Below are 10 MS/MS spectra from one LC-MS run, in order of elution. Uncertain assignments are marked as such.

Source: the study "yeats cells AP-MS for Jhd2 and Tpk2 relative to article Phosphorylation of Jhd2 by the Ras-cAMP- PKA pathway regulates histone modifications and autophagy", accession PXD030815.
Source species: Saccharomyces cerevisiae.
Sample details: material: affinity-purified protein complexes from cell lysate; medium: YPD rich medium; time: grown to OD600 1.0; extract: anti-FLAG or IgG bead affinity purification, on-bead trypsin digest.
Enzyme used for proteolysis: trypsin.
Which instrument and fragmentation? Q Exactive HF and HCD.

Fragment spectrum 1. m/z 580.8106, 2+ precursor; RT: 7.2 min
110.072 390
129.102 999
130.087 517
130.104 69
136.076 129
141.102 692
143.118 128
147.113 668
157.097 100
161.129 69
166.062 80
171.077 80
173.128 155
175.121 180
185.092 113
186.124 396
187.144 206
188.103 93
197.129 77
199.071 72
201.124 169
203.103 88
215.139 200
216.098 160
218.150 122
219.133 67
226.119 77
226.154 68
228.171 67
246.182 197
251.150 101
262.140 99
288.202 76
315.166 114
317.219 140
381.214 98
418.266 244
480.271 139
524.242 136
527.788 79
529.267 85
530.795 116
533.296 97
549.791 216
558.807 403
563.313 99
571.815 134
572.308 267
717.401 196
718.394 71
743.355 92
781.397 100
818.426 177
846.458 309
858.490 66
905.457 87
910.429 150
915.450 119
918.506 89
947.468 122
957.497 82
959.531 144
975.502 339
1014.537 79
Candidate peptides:
- (+57.02)-KEEALDTAVK (confidence 55%)
- K(+57.02)EEALDTAVK (confidence 35%)
Same sequence; the site is what is uncertain.
From protein: Protein SCP160 (SCP160, P06105)
Measured neutral mass: 1159.607 Da
Explained peaks, assuming the first: 147.11: y1, 246.18: y2, 317.22: y3, 418.27: y4, 533.30: y5, 846.46: y8, 975.50: y9, 186.12: b1, 315.17: b2, 743.36: b6, 915.45: b8, 129.10: y1-H2O, 130.09: y1-NH3, 228.17: y2-H2O, 957.50: y9-H2O, 130.10: y1-H2O+i

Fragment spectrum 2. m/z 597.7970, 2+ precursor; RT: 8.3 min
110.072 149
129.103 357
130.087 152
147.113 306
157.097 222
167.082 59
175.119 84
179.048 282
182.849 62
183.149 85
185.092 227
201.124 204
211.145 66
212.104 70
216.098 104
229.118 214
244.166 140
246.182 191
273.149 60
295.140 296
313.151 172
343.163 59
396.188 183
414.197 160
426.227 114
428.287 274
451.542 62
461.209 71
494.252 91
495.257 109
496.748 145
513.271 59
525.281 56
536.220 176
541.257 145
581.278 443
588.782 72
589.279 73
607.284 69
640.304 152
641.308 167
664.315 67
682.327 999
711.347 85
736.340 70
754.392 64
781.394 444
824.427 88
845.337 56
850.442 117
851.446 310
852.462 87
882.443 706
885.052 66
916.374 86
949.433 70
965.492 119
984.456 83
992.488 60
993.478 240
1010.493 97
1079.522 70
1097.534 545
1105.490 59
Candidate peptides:
- IPC(+57.02)LADSH(+57.02)PK (confidence 40%)
- something unlisted (confidence 60%)
Measured neutral mass: 1193.579 Da
Explained peaks: 147.11: y1, 244.17: y2, 525.28: y4, 640.30: y5, 711.35: y6, 824.43: y7, 984.46: y8, 541.26: y9²⁺, 211.15: b2, 129.10: y1-H2O, 130.09: y1-NH3, 183.15: a2, 110.07: imm H

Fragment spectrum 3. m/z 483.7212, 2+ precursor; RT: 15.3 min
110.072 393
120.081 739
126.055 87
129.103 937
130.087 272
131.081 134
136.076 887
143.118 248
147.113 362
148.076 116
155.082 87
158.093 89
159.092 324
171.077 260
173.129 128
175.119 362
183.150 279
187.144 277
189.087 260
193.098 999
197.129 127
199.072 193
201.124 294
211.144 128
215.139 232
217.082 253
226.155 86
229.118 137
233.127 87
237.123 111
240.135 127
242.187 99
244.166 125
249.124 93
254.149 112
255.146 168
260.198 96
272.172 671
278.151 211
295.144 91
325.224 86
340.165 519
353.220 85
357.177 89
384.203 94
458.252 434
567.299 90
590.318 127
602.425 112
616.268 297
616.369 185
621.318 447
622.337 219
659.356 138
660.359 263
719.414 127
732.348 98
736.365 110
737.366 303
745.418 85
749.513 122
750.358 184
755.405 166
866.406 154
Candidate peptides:
- ESEYWPR (confidence 99%)
Molecular formula: C44H59N11O14
From protein: Co-chaperone protein SBA1 (SBA1, P28707)
Measured neutral mass: 965.428 Da
Explained peaks: 175.12: y1, 272.17: y2, 458.25: y3, 621.32: y4, 750.36: y5, 217.08: b2, 158.09: y1-NH3, 255.15: y2-NH3, 732.35: y5-H2O, 199.07: b2-H2O, 189.09: a2, 136.08: imm Y, 159.09: imm W

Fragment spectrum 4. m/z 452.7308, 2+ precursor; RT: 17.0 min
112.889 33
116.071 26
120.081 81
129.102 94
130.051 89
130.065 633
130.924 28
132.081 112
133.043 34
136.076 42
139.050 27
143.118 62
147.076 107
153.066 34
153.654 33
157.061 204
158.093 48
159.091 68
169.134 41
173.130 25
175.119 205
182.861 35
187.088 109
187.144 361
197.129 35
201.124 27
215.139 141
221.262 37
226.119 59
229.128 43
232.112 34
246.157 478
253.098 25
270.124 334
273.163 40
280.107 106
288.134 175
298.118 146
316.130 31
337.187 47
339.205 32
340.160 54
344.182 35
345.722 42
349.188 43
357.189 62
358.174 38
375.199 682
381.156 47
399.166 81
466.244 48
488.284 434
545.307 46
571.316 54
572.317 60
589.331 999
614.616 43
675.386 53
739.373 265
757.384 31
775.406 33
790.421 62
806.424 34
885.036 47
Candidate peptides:
- EWTIEAR (confidence 99%)
Molecular formula: C40H61N11O13
From protein: V-type proton ATPase catalytic subunit A (VMA1, P17255)
Measured neutral mass: 903.447 Da
Explained peaks: 175.12: y1, 246.16: y2, 375.20: y3, 488.28: y4, 589.33: y5, 775.41: y6, 316.13: b2, 158.09: y1-NH3, 229.13: y2-NH3, 357.19: y3-H2O, 358.17: y3-NH3, 571.32: y5-H2O, 298.12: b2-H2O, 399.17: b3-H2O, 288.13: a2, 187.14: int. TI-CO, 197.13: int. TI-H2O, 215.14: int. TI, 344.18: int. TIE, 159.09: imm W

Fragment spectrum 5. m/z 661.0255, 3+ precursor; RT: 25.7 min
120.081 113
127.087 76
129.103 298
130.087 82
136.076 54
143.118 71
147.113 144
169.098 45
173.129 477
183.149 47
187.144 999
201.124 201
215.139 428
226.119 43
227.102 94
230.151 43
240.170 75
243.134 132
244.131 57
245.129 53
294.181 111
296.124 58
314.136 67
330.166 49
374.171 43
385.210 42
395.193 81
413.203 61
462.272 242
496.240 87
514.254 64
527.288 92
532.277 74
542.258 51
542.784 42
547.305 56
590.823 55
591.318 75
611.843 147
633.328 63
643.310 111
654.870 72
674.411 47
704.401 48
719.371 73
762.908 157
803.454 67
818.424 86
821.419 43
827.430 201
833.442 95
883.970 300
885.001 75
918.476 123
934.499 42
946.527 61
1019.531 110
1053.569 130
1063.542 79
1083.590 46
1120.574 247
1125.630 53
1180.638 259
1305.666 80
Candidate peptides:
- TIIETDKPHIELEPAFK (confidence 99%)
Molecular formula: C91H145N21O28
From protein: Rab GDP-dissociation inhibitor (GDI1, P39958)
Measured neutral mass: 1980.055 Da
Explained peaks: 147.11: y1, 294.18: y2, 462.27: y4, 591.32: y5, 704.40: y6, 833.44: y7, 946.53: y8, 1083.59: y9, 1180.64: y10, 590.82: y10²⁺, 654.87: y11²⁺, 762.91: y13²⁺, 827.43: y14²⁺, 883.97: y15²⁺, 215.14: b2, 129.10: y1-H2O, 130.09: y1-NH3, 818.42: y14-H2O²⁺, 187.14: a2, 169.10: int. PA, 227.10: int. EP, 243.13: int. IE, 244.13: int. DK, 719.37: int. PHIELE, 120.08: imm F

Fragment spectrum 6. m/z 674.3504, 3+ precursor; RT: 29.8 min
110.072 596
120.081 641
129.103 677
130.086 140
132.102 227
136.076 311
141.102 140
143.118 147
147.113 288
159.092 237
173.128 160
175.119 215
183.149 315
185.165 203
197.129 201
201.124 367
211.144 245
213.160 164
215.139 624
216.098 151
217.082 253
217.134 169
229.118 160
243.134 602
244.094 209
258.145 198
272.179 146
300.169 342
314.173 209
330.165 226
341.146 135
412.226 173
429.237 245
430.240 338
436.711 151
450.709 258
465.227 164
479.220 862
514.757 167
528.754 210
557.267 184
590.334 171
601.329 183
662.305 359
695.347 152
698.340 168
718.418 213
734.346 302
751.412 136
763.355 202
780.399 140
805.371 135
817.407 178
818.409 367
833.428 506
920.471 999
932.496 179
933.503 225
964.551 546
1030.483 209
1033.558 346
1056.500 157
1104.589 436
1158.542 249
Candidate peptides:
- RFGWDTHGVPIEHIIDK at M+1 (confidence 85%)
- something unlisted (confidence 15%)
Molecular formula: C93H138N26O25
From protein: Isoleucine--tRNA ligase, cytoplasmic (ILS1, P09436)
Measured neutral mass: 2020.029 Da (M+1 peak)
Explained peaks: 147.11: y1, 964.55: y8, 662.31: b5, 763.36: b6, 450.71: b7²⁺, 479.22: b8²⁺, 1056.50: b9, 528.75: b9²⁺, 698.34: b12²⁺, 129.10: y1-H2O, 130.09: y1-NH3, 110.07: imm H, 120.08: imm F, 159.09: imm W

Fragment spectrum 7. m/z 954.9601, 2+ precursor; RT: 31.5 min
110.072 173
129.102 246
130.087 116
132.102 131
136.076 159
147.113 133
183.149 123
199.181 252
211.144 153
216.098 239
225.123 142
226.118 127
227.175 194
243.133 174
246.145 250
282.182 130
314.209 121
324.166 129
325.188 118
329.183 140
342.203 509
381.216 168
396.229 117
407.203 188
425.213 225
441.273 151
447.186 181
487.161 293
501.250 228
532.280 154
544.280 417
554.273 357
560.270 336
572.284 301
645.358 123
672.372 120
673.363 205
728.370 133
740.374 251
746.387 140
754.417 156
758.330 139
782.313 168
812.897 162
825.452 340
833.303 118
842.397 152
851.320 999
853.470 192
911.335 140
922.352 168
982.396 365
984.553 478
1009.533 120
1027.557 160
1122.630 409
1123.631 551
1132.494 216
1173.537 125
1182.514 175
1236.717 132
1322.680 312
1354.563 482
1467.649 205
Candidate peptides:
- IISQLGDSIAEC(+57.02)C(+57.02)DLSK (confidence 99%)
Molecular formula: C78H133N21O30S2
From protein: Malate dehydrogenase, cytoplasmic (MDH2, P22133)
Measured neutral mass: 1907.906 Da
Explained peaks: 147.11: y1, 782.31: y6, 982.40: y8, 1182.51: y10, 1354.56: y12, 1467.65: y13, 227.18: b2, 314.21: b3, 129.10: y1-H2O, 130.09: y1-NH3, 199.18: a2

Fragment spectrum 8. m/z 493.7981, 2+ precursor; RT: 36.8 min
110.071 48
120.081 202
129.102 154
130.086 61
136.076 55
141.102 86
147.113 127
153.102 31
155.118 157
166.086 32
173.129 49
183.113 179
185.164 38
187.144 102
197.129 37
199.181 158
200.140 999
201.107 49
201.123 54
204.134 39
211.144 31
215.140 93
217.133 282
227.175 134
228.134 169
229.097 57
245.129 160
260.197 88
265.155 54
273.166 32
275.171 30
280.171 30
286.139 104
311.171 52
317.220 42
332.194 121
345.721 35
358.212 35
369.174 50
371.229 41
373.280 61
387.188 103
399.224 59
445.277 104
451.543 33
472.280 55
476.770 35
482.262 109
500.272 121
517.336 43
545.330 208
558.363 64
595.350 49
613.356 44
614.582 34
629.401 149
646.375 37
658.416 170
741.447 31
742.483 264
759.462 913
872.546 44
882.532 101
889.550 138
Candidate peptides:
- NITLGDLIK (confidence 99%)
Molecular formula: C44H79N11O14
From protein: Phenylalanine--tRNA ligase alpha subunit (FRS2, P15625)
Measured neutral mass: 985.582 Da
Explained peaks: 147.11: y1, 260.20: y2, 373.28: y3, 545.33: y5, 273.17: y5²⁺, 658.42: y6, 759.46: y7, 872.55: y8, 228.13: b2, 129.10: y1-H2O, 130.09: y1-NH3, 741.45: y7-H2O, 371.23: y7-H2O²⁺, 311.17: b3-H2O, 482.26: b5-NH3, 200.14: a2, 187.14: int. IT-CO, 197.13: int. IT-H2O, 199.18: int. LI-CO, 215.14: int. IT, 227.18: int. LI, 286.14: int. LGD, 387.19: int. TLGD, 399.22: int. LGDL

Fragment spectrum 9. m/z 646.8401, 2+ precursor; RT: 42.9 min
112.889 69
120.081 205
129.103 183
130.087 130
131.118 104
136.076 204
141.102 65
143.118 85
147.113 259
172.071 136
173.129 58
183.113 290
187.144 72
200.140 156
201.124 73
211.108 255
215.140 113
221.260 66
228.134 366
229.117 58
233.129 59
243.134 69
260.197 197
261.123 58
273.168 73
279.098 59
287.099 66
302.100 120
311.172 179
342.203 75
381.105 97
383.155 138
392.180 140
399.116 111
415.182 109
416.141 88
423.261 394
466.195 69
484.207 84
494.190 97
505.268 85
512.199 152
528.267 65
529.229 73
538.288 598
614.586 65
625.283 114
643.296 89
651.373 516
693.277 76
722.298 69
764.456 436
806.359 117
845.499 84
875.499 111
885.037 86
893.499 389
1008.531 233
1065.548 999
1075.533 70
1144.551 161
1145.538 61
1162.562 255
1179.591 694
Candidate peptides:
- INGDELIDYLK (confidence 99%)
Molecular formula: C58H93N13O20
From protein: Histone demethylase JHD2 (JHD2, P47156)
Measured neutral mass: 1291.666 Da
Explained peaks: 147.11: y1, 260.20: y2, 423.26: y3, 538.29: y4, 651.37: y5, 764.46: y6, 893.50: y7, 1008.53: y8, 1065.55: y9, 1179.59: y10, 228.13: b2, 529.23: b5, 129.10: y1-H2O, 130.09: y1-NH3, 1162.56: y10-NH3, 211.11: b2-NH3, 383.16: b4-NH3, 512.20: b5-NH3, 625.28: b6-NH3, 200.14: a2, 172.07: int. NG, 201.12: int. ID-CO, 215.14: int. EL-CO, 229.12: int. ID, 243.13: int. EL, 279.10: int. DY, 287.10: int. NGD, 302.10: int. GDE, 342.20: int. LID, 392.18: int. IDY, 415.18: int. GDEL, 416.14: int. NGDE, 505.27: int. LIDY, 136.08: imm Y

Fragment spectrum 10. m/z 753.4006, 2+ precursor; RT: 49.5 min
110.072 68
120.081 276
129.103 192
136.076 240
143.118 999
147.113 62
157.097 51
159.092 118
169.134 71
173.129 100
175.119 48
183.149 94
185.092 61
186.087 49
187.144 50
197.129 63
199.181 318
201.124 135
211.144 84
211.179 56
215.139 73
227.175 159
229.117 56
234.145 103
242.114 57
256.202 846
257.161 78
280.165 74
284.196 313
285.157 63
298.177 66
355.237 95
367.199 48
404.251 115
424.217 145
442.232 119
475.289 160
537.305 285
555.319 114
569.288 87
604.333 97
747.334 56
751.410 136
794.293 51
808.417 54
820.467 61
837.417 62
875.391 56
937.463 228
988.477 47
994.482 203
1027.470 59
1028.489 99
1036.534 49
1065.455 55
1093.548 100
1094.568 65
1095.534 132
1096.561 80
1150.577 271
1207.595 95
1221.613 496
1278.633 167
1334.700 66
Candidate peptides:
- GIIAGC(+57.02)HGLSHRAR at M+1 (confidence 75%)
- something unlisted (confidence 25%)
Measured neutral mass: 1504.787 Da (M+1 peak)
Explained peaks: 175.12: y1, 1093.55: y9, 1150.58: y10, 1221.61: y11, 1334.70: y12, 284.20: b3, 355.24: b4, 143.12: a2, 256.20: a3, 110.07: imm H